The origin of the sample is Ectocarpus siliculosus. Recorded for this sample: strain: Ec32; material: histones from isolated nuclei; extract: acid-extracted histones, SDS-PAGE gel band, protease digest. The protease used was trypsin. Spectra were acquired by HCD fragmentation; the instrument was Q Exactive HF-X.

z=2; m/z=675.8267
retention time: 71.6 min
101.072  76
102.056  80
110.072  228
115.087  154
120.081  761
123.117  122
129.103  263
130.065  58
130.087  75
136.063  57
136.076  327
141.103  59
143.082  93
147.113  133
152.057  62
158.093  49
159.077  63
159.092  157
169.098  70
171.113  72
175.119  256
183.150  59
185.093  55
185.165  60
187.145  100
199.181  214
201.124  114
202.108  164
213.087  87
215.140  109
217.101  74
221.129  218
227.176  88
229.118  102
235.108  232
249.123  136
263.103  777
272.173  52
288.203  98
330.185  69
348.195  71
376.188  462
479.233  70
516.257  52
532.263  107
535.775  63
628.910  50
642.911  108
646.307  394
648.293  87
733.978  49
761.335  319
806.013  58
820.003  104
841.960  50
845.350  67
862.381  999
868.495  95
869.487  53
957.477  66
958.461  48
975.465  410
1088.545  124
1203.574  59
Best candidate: FDLLTDNGNWR
P(correct): 99%
PTMs: none
Calculated monoisotopic mass: 1349.6364 Da
Error: +1.8 ppm
Matched intensity: 61%
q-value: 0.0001
Taxon: Ectocarpus siliculosus
Observed mass: 1349.639 Da
Residues whose order the peaks leave open: G8-W10
Fragment matches:
101.072  76 = ?
102.056  80 = ?
110.072  228 = ?
115.087  154 = ?
120.081  761 = imm F
123.117  122 = ?
129.103  263 = ?
130.065  58 = ?
130.087  75 = ?
136.063  57 = ?
136.076  327 = ?
141.103  59 = ?
143.082  93 = ?
147.113  133 = ?
152.057  62 = ?
158.093  49 = y1-NH3
159.077  63 = ?
159.092  157 = imm W
169.098  70 = ?
171.113  72 = ?
175.119  256 = y1
183.150  59 = ?
185.093  55 = ?
185.165  60 = ?
187.145  100 = int(LT-CO)
199.181  214 = int(LL-CO)
201.124  114 = int(DL-CO)
202.108  164 = ?
213.087  87 = ?
215.140  109 = int(LT)
217.101  74 = ?
221.129  218 = ?
227.176  88 = int(LL)
229.118  102 = int(DL)
235.108  232 = a2
249.123  136 = ?
263.103  777 = b2
272.173  52 = ?
288.203  98 = ?
330.185  69 = ?
348.195  71 = a3
376.188  462 = b3
479.233  70 = y8-H2O++
516.257  52 = ?
532.263  107 = y4
535.775  63 = y9-H2O++
628.910  50 = ?
642.911  108 = ?
646.307  394 = y5
648.293  87 = ?
733.978  49 = ?
761.335  319 = y6
806.013  58 = ?
820.003  104 = ?
841.960  50 = ?
845.350  67 = y7-NH3
862.381  999 = y7
868.495  95 = ?
869.487  53 = ?
957.477  66 = ?
958.461  48 = ?
975.465  410 = y8
1088.545  124 = y9
1203.574  59 = y10